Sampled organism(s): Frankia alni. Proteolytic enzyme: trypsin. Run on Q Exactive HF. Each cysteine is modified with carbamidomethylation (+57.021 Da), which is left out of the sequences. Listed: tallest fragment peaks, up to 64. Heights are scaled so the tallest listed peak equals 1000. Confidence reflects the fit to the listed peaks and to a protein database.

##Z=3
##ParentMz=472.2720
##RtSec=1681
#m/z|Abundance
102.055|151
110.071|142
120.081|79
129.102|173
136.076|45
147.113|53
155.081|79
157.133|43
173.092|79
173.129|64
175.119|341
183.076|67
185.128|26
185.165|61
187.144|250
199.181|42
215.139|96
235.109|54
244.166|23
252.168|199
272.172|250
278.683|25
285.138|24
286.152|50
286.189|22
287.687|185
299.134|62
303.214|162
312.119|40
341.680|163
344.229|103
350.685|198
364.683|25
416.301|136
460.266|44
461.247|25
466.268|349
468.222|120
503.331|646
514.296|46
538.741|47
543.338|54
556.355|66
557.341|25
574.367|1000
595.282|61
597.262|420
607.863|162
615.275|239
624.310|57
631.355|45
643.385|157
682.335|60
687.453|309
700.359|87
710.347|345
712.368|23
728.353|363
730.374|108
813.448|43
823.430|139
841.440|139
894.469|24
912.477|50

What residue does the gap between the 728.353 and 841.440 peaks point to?
The gap is 113.087, which matches leucine or isoleucine (L/I), residue mass 113.084.

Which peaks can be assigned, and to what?
574.37 -> y5+, 503.33 -> y4+, 597.26 -> b5-H2O+, 728.35 -> b6+, 466.27 -> precursor-H2O+++, 710.35 -> b6-H2O+, 175.12 -> y1+, 687.45 -> y6+, 615.28 -> b5+, 252.17 -> y4++, 287.69 -> y5++, 607.86 -> y10++, 303.21 -> y2+, 643.39 -> y11++, 102.06 -> a1+, 823.43 -> b7-H2O+, 841.44 -> b7+, 416.30 -> y3+, 468.22 -> b4-H2O+, 344.23 -> y6++, 700.36 -> a6+, 173.09 -> a2+, 183.08 -> b2-H2O+, 556.36 -> y5-H2O+, 299.13 -> b5-H2O++, 235.11 -> b4-NH3++, 543.34 -> y9++, 912.48 -> b8+, 286.15 -> internal ER, 813.45 -> a7+, 157.13 -> internal LA-CO, 312.12 -> b3-H2O+, 185.13 -> internal LA, 278.68 -> y5-H2O++, 557.34 -> y5-NH3+, 364.68 -> b6++, 894.47 -> b8-H2O+, 286.19 -> y2-NH3+

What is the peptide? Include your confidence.
EAEREILASIKR
Match probability: 0.99
Runners-up: n/a

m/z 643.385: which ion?
For m/z 643.385, the assignment is y11++: the last 11 residues (AEREILASIKR), charge 2+.